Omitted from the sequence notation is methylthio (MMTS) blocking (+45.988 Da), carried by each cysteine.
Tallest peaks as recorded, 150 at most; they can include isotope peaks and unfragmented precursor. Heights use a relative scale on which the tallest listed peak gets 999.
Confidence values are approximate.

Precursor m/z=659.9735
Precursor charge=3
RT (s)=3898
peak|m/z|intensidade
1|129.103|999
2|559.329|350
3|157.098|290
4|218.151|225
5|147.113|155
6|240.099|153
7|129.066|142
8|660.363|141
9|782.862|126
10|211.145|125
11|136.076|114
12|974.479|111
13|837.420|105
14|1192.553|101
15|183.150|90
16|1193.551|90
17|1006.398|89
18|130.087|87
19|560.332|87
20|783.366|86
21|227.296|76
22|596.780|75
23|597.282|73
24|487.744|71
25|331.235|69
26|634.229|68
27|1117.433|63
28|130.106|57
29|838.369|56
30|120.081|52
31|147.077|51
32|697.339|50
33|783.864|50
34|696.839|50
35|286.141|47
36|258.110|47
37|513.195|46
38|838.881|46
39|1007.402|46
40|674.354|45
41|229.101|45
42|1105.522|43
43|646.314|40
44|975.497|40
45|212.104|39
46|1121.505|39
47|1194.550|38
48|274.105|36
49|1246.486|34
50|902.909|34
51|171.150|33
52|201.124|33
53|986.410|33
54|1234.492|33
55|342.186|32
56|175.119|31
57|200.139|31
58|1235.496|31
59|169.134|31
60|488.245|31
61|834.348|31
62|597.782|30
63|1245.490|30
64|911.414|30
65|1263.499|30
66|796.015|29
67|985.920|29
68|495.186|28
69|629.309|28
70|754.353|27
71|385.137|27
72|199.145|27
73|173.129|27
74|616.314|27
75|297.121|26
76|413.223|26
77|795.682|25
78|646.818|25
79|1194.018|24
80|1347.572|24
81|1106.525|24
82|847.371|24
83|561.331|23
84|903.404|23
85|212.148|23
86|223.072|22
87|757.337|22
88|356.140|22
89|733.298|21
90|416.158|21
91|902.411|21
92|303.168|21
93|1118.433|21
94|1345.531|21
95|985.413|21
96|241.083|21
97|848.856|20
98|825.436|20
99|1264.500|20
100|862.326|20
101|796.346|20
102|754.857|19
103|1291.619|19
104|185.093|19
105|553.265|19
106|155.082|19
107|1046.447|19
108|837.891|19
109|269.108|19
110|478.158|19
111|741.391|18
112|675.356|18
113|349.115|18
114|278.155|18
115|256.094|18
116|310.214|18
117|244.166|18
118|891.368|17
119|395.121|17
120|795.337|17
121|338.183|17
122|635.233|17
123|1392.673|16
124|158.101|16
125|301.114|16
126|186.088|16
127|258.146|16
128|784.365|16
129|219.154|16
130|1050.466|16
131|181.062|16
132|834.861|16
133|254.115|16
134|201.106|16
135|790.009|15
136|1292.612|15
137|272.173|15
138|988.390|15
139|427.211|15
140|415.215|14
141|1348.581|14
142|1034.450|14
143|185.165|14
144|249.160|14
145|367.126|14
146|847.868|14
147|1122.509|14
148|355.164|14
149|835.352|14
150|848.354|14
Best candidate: GVEQGDTVSMHYDPMIAK
Match confidence: 0.99
Chemical formula: C84H132N22O29S2
Backbone bonds with an ion: 15 of 17
Precursor neutral mass: 1976.899 Da
Peak assignments:
m/z 129.103: a2
m/z 130.087: y1-NH3
m/z 130.106: a2 iso1
m/z 136.076: imm(Y)
m/z 147.113: y1
m/z 157.098: b2
m/z 158.101: b2 iso1
m/z 186.088: internal-QG
m/z 200.139: y2-H2O
m/z 201.106: internal-PM-CO
m/z 201.124: y2-NH3
m/z 218.151: y2
m/z 219.154: y2 iso1
m/z 229.101: internal-PM
m/z 240.099: internal-EQ-H2O
m/z 256.094: internal-GDT-H2O
m/z 258.110: internal-EQ
m/z 258.146: a3
m/z 269.108: internal-MH
m/z 274.105: internal-GDT
m/z 286.141: b3
m/z 301.114: internal-QGD
m/z 331.235: y3
m/z 342.186: internal-PMI
m/z 356.140: internal-SMH
m/z 413.223: internal-PMIA
m/z 416.158: internal-HYD
m/z 487.744: y8^2
m/z 488.245: y8^2 iso1
m/z 553.265: y9^2
m/z 559.329: y5
m/z 560.332: y5 iso1
m/z 561.331: y5 iso2
m/z 596.780: y10^2
m/z 597.282: y10^2 iso1
m/z 597.782: y10^2 iso2
m/z 646.314: y11^2
m/z 646.818: y11^2 iso1
m/z 674.354: y6
m/z 675.356: y6 iso1
m/z 696.839: y12^2
m/z 697.339: y12^2 iso1
m/z 754.353: y13^2
m/z 754.857: y13^2 iso1
m/z 782.862: y14^2
m/z 783.366: y14^2 iso1
m/z 783.864: y14^2 iso2
m/z 784.365: y14^2 iso3
m/z 837.420: y7
m/z 837.891: y15-H2O^2
m/z 902.411: y16-H2O^2
m/z 902.909: y16-NH3^2
m/z 903.404: y16-NH3^2 iso1
m/z 911.414: y16^2
m/z 974.479: y8
m/z 1105.522: y9
m/z 1106.525: y9 iso1
m/z 1192.553: y10
m/z 1193.551: y10 iso1
m/z 1194.550: y10 iso2
m/z 1291.619: y11
m/z 1292.612: y11 iso1
m/z 1392.673: y12

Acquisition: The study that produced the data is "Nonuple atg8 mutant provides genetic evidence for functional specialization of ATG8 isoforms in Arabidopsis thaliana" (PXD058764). Origin (species): Arabidopsis thaliana. Experimental condition: strain: Col-0; material: seedlings, 7-day-old; extract: streptavidin pull-down of biotinylated proteins, on-bead trypsin digest. Digestion of the proteins employed trypsin. Fragmentation was carried out by HCD, with Orbitrap Exploris 480 as the instrument.